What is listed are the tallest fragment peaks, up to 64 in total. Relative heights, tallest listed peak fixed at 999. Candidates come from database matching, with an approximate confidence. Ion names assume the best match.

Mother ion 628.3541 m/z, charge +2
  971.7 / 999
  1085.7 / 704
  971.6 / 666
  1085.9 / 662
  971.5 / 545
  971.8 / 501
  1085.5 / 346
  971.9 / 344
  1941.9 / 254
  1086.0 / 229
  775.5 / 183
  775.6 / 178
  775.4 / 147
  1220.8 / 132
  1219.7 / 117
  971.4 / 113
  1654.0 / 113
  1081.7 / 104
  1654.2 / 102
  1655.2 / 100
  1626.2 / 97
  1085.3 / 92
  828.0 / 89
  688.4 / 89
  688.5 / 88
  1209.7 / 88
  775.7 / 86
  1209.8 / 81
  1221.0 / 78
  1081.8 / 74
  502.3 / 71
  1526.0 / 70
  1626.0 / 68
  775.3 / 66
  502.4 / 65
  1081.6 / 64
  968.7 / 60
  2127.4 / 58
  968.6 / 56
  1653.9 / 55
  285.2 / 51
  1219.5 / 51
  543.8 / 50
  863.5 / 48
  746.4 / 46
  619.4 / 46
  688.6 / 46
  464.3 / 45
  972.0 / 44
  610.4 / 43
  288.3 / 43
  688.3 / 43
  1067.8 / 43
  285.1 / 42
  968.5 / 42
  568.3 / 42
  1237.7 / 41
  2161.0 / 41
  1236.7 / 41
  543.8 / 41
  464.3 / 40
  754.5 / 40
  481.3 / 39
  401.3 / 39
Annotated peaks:
b3	285.2
y2	288.3
y3	401.3
b5-NH3	464.3
b5	481.3
y4	502.3
b6	568.3
parent-H2O²⁺	619.4
y6	688.4
b8	754.5
y7	775.5
b10	968.7
y9	971.7
y10-H2O	1067.8
b11	1081.7
y10	1085.7
Assignment: GLNPVSDATLIR - 0.90
Elemental formula: C54H94N16O18 | Calculated mass: 1254.6932 Da | Mass error: +0.4 ppm | Backbone bonds with an ion: 8 of 11 | From protein: Ribosome-recycling factor (frr, P61306) | Residues: 88-99 | Precursor neutral mass: 1254.694 Da | Cleavage: one end was not made by the enzyme | Stretches of unproven order: G1-L2, P4-V5, D7-A8

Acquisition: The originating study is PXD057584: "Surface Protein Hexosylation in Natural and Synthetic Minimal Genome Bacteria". Species listed for the study: Mycoplasmoides genitalium G37 and Mycoplasma mycoides subsp. capri str. GM12. Recorded for this sample: strain: JCVI-Syn3A; material: membrane-enriched cell fraction; genotype: synthetic minimal genome; medium: SP4 medium with 3 mg/mL maltose; time: stationary phase; extract: trypsin/Lys-C digest, C18 cleanup. Proteolysis was carried out with trypsin. The spectra were recorded on LTQ Orbitrap Velos Pro. Fragment masses are of low resolution, good to about 0.5 m/z.